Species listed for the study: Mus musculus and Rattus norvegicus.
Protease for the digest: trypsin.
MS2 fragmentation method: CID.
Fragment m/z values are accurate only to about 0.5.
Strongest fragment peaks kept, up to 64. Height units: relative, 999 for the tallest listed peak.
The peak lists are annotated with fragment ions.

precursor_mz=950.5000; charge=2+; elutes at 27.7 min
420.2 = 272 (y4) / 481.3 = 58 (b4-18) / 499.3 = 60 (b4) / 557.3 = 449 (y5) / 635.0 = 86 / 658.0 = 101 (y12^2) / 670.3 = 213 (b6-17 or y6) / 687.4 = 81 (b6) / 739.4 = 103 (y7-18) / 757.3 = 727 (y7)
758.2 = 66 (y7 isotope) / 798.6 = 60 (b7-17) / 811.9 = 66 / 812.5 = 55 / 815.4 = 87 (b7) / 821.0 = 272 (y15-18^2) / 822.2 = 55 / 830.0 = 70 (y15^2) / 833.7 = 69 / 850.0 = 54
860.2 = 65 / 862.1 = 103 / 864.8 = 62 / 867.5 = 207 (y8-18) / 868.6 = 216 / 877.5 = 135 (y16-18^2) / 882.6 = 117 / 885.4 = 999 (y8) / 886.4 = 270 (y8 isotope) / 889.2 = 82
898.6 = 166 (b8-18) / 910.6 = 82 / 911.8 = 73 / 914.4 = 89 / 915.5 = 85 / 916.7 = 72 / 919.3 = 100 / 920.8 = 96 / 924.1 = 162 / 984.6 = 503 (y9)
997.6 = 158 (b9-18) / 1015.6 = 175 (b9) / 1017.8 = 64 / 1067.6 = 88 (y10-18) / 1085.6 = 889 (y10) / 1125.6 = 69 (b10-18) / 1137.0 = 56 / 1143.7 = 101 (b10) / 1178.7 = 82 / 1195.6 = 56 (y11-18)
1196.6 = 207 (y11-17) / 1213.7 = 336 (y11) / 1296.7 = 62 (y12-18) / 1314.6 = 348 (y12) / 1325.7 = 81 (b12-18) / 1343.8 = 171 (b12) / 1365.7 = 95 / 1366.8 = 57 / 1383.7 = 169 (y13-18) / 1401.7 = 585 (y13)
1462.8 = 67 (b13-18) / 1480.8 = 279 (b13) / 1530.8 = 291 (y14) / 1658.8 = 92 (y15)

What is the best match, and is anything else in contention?
KLQESTQTVQSLHGSTR (prob. 99%)